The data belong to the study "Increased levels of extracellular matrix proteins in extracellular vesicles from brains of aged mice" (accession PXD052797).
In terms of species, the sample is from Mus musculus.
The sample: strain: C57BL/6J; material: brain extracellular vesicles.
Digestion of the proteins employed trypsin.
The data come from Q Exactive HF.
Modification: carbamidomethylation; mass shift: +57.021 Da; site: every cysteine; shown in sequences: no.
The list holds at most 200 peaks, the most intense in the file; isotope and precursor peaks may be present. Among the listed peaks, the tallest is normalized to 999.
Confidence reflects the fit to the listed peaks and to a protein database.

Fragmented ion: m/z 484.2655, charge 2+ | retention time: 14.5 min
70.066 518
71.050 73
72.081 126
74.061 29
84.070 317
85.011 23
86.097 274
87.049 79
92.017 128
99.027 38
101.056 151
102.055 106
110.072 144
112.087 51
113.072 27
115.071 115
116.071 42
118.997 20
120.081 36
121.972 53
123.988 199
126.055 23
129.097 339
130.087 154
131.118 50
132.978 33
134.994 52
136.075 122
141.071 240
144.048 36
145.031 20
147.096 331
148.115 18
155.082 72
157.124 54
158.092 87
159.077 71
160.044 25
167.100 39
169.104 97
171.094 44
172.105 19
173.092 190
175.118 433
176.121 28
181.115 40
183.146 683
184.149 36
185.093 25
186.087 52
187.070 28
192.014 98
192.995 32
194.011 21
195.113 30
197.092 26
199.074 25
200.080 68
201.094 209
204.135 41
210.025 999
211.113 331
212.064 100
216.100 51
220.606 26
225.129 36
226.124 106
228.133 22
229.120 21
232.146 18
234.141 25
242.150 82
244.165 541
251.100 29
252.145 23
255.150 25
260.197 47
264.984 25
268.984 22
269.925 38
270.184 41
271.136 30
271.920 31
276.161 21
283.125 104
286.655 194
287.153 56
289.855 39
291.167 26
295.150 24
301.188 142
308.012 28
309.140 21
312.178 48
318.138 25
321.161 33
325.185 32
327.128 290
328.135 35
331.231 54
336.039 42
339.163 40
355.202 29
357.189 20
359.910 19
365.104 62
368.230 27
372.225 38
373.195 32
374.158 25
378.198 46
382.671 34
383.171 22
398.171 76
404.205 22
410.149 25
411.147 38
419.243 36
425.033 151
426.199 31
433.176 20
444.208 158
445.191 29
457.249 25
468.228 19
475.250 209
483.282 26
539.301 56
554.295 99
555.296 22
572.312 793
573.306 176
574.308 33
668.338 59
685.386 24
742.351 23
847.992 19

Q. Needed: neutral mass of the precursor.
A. Mass (neutral) 966.516 Da, computed as (m/z − 1.00728) × 2.

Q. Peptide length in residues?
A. Its length is 11 residues.

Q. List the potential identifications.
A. GGAPLPPSGSK
Estimated confidence: almost certain

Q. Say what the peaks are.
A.
70.066,Imm-P
86.097,Imm-L/I
130.087,y1-17
158.092,a3
186.087,b3
229.120,y5-18^2
234.141,y2
286.655,y6^2
291.167,y3
339.163,int. PPSG
378.198,y4
426.199,int. PPSGS
475.250,y5
554.295,y6-18
555.296,y6-18 M+1
685.386,y7

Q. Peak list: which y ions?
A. y2, y3, y4, y5, y6 and y7.